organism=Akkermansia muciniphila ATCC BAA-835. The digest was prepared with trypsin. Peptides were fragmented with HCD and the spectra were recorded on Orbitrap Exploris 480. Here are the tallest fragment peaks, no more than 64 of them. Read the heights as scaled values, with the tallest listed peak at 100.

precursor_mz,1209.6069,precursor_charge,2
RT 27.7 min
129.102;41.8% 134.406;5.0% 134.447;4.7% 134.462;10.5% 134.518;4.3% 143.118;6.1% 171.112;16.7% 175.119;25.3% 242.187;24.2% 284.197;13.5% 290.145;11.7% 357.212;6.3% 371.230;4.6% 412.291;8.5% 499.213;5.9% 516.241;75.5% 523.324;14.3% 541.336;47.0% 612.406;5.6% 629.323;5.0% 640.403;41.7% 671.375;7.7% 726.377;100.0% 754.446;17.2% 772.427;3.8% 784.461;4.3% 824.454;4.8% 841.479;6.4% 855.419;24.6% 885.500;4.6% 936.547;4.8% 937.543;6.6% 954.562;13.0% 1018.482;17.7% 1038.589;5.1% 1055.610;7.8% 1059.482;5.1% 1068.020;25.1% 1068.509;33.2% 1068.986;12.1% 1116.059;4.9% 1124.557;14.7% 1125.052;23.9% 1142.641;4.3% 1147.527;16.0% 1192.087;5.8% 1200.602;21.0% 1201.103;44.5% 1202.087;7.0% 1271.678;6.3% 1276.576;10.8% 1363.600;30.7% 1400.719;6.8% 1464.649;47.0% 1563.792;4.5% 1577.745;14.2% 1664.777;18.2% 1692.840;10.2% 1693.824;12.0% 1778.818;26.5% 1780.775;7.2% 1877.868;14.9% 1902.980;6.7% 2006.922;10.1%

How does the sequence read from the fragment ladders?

The 2+ precursor at m/z 1209.6069 corresponds to a neutral mass of 2417.199 Da.

y series, C-terminal end first, starting from the mass of water plus a proton (19.018):
y1 175.119: +156.101 = R
y2 290.145: +115.026 = D
y4 516.241: +226.096 = perhaps E + P (order unknown)
y5 629.323: +113.082 = L/I
y6 726.377: +97.054 = P
y7 855.419: +129.042 = E
y8 1018.482: +163.063 = Y
y9 1147.527: +129.045 = E
y10 1276.576: +129.049 = E
y11 1363.600: +87.024 = S
y12 1464.649: +101.049 = T
y13 1577.745: +113.096 = L/I
y14 1664.777: +87.032 = S
y15 1778.818: +114.041 = N
y16 1877.868: +99.050 = V
y17 2006.922: +129.054 = E
How far from the last y ion to MH+? 411.28 = residues left unassigned

b fragments, read from the N-terminus, starting with one proton (1.007):
b2 171.112: +170.105 = perhaps A + V, or G + L/I (order unknown)
b3 284.197: +113.085 = L/I
b4 412.291: +128.094 = K
b5 541.336: +129.045 = E
b6 640.403: +99.067 = V
b7 754.446: +114.043 = N
b8 841.479: +87.033 = S
b9 954.562: +113.083 = L/I
b10 1055.610: +101.048 = T
b11 1142.641: +87.031 = S
b12 1271.678: +129.037 = E
b13 1400.719: +129.041 = E
b14 1563.792: +163.073 = Y
b15 1692.840: +129.048 = E
b17 1902.980: +210.140 = perhaps L/I + P (order unknown)

That gives [170.105]LKEVNSLTSEEYEPL[226.096]DR; these steps do not settle the rest. Read L as L or I.

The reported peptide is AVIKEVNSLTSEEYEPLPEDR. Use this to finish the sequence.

AV accounts for the 170.105 gap (calc. 170.106).
PE accounts for the 226.096 gap (calc. 226.095).
Total: 2417.196 Da calculated, 2417.199 Da from the precursor.

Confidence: 99%
What each peak is:
175.119 y1
290.145 y2
516.241 y4
629.323 y5
726.377 y6
855.419 y7
1018.482 y8
1147.527 y9
1276.576 y10
1363.600 y11
1464.649 y12
1577.745 y13
1664.777 y14
1778.818 y15
1877.868 y16
2006.922 y17
1068.020 y18++
1124.557 y19++
171.112 b2
284.197 b3
412.291 b4
541.336 b5
640.403 b6
754.446 b7
841.479 b8
954.562 b9
1055.610 b10
1142.641 b11
1271.678 b12
1400.719 b13
1563.792 b14
1692.840 b15
1902.980 b17
499.213 y4-NH3
523.324 b5-H2O
824.454 b8-NH3
936.547 b9-H2O
937.543 b9-NH3
1038.589 b10-NH3
143.118 a2
612.406 a6
1200.602 precursor-H2O++
1201.103 precursor-NH3++
242.187 IK internal
357.212 KEV internal
371.230 IKE internal
1125.052 y19++ isotope